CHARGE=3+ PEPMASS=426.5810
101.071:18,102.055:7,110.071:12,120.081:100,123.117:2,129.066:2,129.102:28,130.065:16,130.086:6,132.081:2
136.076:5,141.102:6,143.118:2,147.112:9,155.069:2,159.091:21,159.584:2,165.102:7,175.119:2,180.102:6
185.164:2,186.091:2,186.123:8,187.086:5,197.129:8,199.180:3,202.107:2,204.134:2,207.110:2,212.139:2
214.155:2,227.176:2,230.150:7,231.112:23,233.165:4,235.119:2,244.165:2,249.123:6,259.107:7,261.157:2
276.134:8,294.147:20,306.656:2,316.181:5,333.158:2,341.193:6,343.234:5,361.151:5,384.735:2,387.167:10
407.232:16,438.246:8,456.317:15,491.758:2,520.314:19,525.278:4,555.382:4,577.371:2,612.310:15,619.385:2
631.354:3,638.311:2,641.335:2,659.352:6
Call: [Carbamidomethyl]-KLSSWVLLM[Oxidation]K
Est. probability: 0.70
Also possible: K[Carbamidomethyl]LSSWVLLM[Oxidation]K (confidence 0.20)
The fragments leave the site open.
Protein's organism: Homo sapiens | Neutral mass: 1276.721 Da
Marked peaks, assuming the first:
- 147.112: y1
- 294.147: y2
- 407.232: y3
- 520.314: y4
- 619.385: y5
- 186.123: b1
- 659.352: b5
- 129.102: y1-H2O
- 130.086: y1-NH3
- 230.150: y2-CH4SO
- 343.234: y3-CH4SO
- 456.317: y4-CH4SO
- 555.382: y5-CH4SO
- 141.102: b2-H2O++
- 641.335: b5-H2O
- 631.354: a5
- 361.151: int. SSW
- 159.091: imm. W

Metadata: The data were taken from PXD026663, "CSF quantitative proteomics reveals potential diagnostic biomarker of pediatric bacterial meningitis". Source species: Homo sapiens. Conditions of this sample: material: cerebrospinal fluid. Protein cleavage by trypsin. Spectra from Q Exactive. Fragment peaks have been charge-reduced to 1+ wherever their charge could be determined.